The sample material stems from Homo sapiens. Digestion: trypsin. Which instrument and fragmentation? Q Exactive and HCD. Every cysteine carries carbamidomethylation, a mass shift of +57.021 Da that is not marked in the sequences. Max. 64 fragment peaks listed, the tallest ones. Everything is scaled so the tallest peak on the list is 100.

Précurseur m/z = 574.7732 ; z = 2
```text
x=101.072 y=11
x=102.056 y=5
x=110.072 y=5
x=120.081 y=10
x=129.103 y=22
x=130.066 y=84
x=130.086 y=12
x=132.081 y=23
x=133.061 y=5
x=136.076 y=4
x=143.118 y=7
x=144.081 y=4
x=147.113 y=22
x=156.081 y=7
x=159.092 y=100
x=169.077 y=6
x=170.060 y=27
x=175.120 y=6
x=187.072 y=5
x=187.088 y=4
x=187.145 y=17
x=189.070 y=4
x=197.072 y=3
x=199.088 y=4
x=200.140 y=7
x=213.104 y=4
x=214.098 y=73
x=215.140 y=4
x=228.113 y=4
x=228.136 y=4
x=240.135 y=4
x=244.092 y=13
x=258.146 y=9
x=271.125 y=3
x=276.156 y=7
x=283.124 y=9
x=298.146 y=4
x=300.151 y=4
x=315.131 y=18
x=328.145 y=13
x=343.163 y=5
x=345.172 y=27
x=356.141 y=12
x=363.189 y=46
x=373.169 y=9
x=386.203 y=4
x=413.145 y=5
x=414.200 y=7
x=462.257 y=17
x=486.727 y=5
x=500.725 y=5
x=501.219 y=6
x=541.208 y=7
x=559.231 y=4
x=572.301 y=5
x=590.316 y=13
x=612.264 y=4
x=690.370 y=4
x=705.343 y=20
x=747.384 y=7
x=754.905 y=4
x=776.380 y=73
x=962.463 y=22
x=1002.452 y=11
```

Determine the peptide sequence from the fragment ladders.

The 2+ precursor ion, m/z 574.7732, has neutral mass 1147.532 Da.

We read the y series from the C-terminus, starting from water plus a proton (19.018):
y1 147.113: +128.095 = K
y2 276.156: +129.043 = E
y3 363.189: +87.033 = S
y4 462.257: +99.068 = V
y5 590.316: +128.059 = Q
y6 705.343: +115.027 = D
y7 776.380: +71.037 = A
y8 962.463: +186.083 = W
Step from the last y ion to MH+: 186.08 = W

b-ion series, N-terminus onward, starting at 1.007 (a proton):
b2 373.169: +372.162 = tentatively W + W
b ion 559.231: +186.062 = maybe W, or A + D, or E + G; order not shown

Matched peptide: WWADQVSEK. Calculated mass: 1147.530 Da.

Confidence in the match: almost certain
Explained peaks: 101.072 is Imm-Q | 102.056 is Imm-E | 129.103 is y1-H2O | 130.086 is y1-NH3 | 147.113 is y1 | 159.092 is Imm-W | 187.072 is int. AD | 200.140 is int. QV-CO | 228.136 is int. QV | 244.092 is int. DQ | 258.146 is y2-H2O | 276.156 is y2 | 315.131 is int. ADQ | 343.163 is int. DQV | 345.172 is a2 | 363.189 is y3 | 373.169 is b2 | 414.200 is int. ADQV | 462.257 is y4 | 559.231 is b4 | 572.301 is y5-H2O | 590.316 is y5 | 705.343 is y6 | 776.380 is y7 | 962.463 is y8